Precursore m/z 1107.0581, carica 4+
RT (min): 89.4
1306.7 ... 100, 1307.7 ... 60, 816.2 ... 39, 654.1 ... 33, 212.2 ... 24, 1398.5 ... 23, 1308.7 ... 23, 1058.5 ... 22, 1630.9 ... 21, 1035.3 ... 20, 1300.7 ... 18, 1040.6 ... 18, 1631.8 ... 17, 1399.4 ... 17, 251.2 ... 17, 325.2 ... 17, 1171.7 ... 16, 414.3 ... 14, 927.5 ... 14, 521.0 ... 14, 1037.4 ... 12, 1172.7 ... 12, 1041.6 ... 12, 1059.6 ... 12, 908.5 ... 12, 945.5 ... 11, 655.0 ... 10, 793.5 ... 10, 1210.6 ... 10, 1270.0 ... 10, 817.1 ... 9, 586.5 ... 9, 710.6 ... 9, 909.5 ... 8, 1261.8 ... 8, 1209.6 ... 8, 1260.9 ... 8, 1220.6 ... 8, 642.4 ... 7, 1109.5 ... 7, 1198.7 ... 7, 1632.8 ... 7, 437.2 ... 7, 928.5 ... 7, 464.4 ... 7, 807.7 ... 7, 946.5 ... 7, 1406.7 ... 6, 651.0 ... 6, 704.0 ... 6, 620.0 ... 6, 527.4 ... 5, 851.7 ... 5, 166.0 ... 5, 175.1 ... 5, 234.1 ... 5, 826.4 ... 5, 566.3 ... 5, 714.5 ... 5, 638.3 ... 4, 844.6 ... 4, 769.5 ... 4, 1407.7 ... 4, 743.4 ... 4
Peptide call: IHYLDTTTLIEPAPRYPSPPMGSVSAPNLPTAEDNLEYVR (prob. 99%)
Modified residues: none
Explained intensity: 76%
Backbone bonds with an ion: 23 of 39
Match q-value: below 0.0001
Protein match: Crk-like protein (CRKL, P46109)
Precursor neutral mass: 4424.203 Da
Residues the ladder does not order: I1-H2, P12-S18, P19-S23, V24-S25, P27-N28, T31-A32, N35-L36, Y38-V39
Fragment assignments:
1306.7 ... 100 <y11>, 1307.7 ... 60 <y11 iso1>, 816.2 ... 39 <y14^2>, 654.1 ... 33 <y11^2>, 212.2 ... 24 <?>, 1398.5 ... 23 <b26^2>, 1308.7 ... 23 <?>, 1058.5 ... 22 <b9>, 1630.9 ... 21 <y14>, 1035.3 ... 20 <b18^2>, 1300.7 ... 18 <b11>, 1040.6 ... 18 <b9-H2O>, 1631.8 ... 17 <y14 iso1>, 1399.4 ... 17 <?>, 251.2 ... 17 <b2>, 325.2 ... 17 <?>, 1171.7 ... 16 <b10>, 414.3 ... 14 <b3>, 927.5 ... 14 <b8-H2O>, 521.0 ... 14 <b9-H2O^2>, 1037.4 ... 12 <y8>, 1172.7 ... 12 <b10 iso1>, 1041.6 ... 12 <b9-H2O iso1>, 1059.6 ... 12 <b9 iso1>, 908.5 ... 12 <y7>, 945.5 ... 11 <b8>, 655.0 ... 10 <?>, 793.5 ... 10 <y6>, 1210.6 ... 10 <?>, 1270.0 ... 10 <b23^2>, 817.1 ... 9 <?>, 586.5 ... 9 <b10^2>, 710.6 ... 9 <y12^2>, 909.5 ... 8 <y7 iso1>, 1261.8 ... 8 <?>, 1209.6 ... 8 <y10>, 1260.9 ... 8 <?>, 1220.6 ... 8 <?>, 642.4 ... 7 <b5>, 1109.5 ... 7 <?>, 1198.7 ... 7 <?>, 1632.8 ... 7 <?>, 437.2 ... 7 <y3>, 928.5 ... 7 <b8-H2O iso1>, 464.4 ... 7 <?>, 807.7 ... 7 <?>, 946.5 ... 7 <b8 iso1>, 1406.7 ... 6 <?>, 651.0 ... 6 <b11^2>, 704.0 ... 6 <?>, 620.0 ... 6 <?>, 527.4 ... 5 <b4>, 851.7 ... 5 <y15^2>, 166.0 ... 5 <?>, 175.1 ... 5 <y1>, 234.1 ... 5 <b2-NH3>, 826.4 ... 5 <b7-H2O>, 566.3 ... 5 <y4>, 714.5 ... 5 <?>, 638.3 ... 4 <?>, 844.6 ... 4 <b7>, 769.5 ... 4 <?>, 1407.7 ... 4 <?>, 743.4 ... 4 <b6>

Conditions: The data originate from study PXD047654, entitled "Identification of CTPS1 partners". The sample derives from Homo sapiens. Sample details: strain: HEK293T; material: cells; extract: GFP-Trap immunoprecipitate, on-bead tryptic digest. Digested with trypsin. Fragmentation by HCD; spectra measured on Orbitrap Fusion. Low-resolution MS/MS; allow 0.5 m/z on fragment masses.